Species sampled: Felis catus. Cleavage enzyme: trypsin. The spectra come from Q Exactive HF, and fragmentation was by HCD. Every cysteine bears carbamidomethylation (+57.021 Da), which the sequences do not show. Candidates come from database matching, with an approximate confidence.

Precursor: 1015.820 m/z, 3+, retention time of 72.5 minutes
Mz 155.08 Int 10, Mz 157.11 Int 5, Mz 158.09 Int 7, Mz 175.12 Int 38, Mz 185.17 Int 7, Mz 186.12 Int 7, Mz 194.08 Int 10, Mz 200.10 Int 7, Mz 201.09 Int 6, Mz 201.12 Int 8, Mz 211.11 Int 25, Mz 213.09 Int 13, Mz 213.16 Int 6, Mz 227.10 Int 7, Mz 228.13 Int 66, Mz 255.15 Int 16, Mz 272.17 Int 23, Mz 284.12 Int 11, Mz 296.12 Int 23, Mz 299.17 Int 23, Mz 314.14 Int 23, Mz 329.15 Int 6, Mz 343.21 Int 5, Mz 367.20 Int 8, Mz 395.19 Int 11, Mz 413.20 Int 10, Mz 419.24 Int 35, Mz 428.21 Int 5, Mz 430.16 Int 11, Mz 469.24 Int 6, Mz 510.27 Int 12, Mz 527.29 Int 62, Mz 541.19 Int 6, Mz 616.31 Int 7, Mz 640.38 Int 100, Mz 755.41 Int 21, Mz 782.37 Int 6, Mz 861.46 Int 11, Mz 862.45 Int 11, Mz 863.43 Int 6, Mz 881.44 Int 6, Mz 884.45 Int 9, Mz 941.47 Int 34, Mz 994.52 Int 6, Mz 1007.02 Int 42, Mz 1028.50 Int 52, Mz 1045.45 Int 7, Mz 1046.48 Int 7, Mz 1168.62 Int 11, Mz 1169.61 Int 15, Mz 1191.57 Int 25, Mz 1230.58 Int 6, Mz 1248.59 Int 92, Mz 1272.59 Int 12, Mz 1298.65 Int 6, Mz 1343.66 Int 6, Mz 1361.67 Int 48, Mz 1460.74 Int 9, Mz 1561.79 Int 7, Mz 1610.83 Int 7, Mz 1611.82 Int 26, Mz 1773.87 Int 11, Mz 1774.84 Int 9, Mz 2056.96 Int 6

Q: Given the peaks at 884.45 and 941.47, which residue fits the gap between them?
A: The residue mass of glycine (G) is 57.02, which matches the gap of 57.02.

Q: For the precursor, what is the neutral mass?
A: Taking the proton mass 1.00728 off the m/z and then multiplying by 3 gives 3044.438 Da.

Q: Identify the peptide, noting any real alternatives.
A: {"VQAENDFGKGPEPDTVIGYSGEDLPSAPR": "99%"}

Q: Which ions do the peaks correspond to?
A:
155.08 GP internal
157.11 y1-H2O+
158.09 y1-NH3+
175.12 y1+
185.17 VI-CO internal
186.12 GK internal
200.10 QA internal
201.09 AE internal
201.12 TV internal
211.11 b2-NH3+
213.09 PD internal
213.16 VI internal
227.10 PE internal
228.13 b2+
255.15 y2-NH3+
272.17 y2+
284.12 GPE internal
296.12 PDT-H2O internal
299.17 b3+
314.14 PDT internal
329.15 QAE internal
343.21 y3+
413.20 PDTV internal
428.21 b4+
430.16 AEND internal
510.27 y5-NH3+
527.29 y5+
640.38 y6+
755.41 y7+
884.45 y8+
941.47 y9+
1028.50 y10+
1191.57 y11+
1230.58 y12-H2O+
1248.59 y12+
1272.59 b12+
1343.66 y13-H2O+
1361.67 y13+
1460.74 y14+
1561.79 y15+
1773.87 y17+

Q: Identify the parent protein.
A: Neurofascin (NFASC, A0ABI7YDU5), residues 1003 to 1031.

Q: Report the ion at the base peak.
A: m/z 640.38 is labelled y6+, which refers to the last 6 residues (LPSAPR), charge 1+.